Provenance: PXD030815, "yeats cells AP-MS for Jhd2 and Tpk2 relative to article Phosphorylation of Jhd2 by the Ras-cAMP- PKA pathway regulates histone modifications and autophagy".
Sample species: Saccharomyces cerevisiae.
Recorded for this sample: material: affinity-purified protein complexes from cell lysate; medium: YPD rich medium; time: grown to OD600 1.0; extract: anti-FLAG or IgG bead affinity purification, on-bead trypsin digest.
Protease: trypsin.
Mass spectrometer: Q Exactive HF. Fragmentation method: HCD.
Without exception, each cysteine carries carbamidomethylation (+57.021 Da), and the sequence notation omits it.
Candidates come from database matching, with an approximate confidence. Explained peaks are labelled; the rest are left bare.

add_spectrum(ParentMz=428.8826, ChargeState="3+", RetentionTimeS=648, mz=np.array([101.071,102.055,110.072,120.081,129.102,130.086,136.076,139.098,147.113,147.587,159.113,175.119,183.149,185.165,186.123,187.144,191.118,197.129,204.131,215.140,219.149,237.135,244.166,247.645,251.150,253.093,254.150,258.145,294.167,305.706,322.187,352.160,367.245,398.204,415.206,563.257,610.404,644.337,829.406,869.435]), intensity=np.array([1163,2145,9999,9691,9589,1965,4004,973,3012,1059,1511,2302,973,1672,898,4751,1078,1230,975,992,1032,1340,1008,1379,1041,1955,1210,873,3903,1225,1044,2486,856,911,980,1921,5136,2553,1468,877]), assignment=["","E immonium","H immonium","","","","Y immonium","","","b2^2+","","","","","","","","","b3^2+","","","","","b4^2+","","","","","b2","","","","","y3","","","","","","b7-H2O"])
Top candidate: RHLSEYTHIE
Assignment confidence: long shot, 30%
Lower-ranked matches: none of these, likely, 70%